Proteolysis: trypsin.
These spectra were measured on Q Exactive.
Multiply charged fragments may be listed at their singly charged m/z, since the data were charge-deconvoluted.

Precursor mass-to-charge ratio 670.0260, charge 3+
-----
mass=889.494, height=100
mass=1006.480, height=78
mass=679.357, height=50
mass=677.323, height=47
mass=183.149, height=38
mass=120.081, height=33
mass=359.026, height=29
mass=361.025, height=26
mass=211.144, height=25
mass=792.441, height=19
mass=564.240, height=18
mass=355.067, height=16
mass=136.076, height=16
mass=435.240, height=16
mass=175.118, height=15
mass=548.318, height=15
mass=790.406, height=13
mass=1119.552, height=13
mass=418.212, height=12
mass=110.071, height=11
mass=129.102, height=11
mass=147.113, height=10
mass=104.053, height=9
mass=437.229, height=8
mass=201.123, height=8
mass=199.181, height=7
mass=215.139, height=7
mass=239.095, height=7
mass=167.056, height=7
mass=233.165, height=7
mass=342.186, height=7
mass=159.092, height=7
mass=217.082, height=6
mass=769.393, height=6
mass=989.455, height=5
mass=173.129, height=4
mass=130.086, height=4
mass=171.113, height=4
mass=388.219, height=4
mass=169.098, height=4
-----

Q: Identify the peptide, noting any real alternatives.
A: RYDELLTDLPIMLPYR 99%

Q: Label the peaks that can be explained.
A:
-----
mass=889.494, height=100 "y7"
mass=1006.480, height=78 "b8"
mass=679.357, height=50 "y5"
mass=677.323, height=47 "b5"
mass=183.149, height=38 "int LP-28"
mass=120.081, height=33 "?"
mass=359.026, height=29 "?"
mass=361.025, height=26 "?"
mass=211.144, height=25 "int LP"
mass=792.441, height=19 "y6"
mass=564.240, height=18 "b4"
mass=355.067, height=16 "?"
mass=136.076, height=16 "immonium Y"
mass=435.240, height=16 "?"
mass=175.118, height=15 "y1"
mass=548.318, height=15 "y4"
mass=790.406, height=13 "b6"
mass=1119.552, height=13 "?"
mass=418.212, height=12 "y3-17"
mass=110.071, height=11 "?"
mass=129.102, height=11 "?"
mass=147.113, height=10 "?"
mass=104.053, height=9 "immonium M"
mass=437.229, height=8 "b7-18(2+)"
mass=201.123, height=8 "?"
mass=199.181, height=7 "?"
mass=215.139, height=7 "int LT"
mass=239.095, height=7 "?"
mass=167.056, height=7 "?"
mass=233.165, height=7 "?"
mass=342.186, height=7 "int PIM"
mass=159.092, height=7 "?"
mass=217.082, height=6 "int TD"
mass=769.393, height=6 "?"
mass=989.455, height=5 "b8-17"
mass=173.129, height=4 "?"
mass=130.086, height=4 "?"
mass=171.113, height=4 "?"
mass=388.219, height=4 "?"
mass=169.098, height=4 "?"
-----

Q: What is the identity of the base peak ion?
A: Ion: y7. m/z: 889.494. Corresponds to the last 7 residues (PIMLPYR), charge 1+.

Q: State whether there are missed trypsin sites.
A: Count: 1. Location: after R1.

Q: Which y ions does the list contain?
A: y1, y4, y5, y6 and y7.

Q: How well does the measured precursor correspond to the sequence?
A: Taking 670.0239 as the calculated m/z, the error equals +3.1 ppm.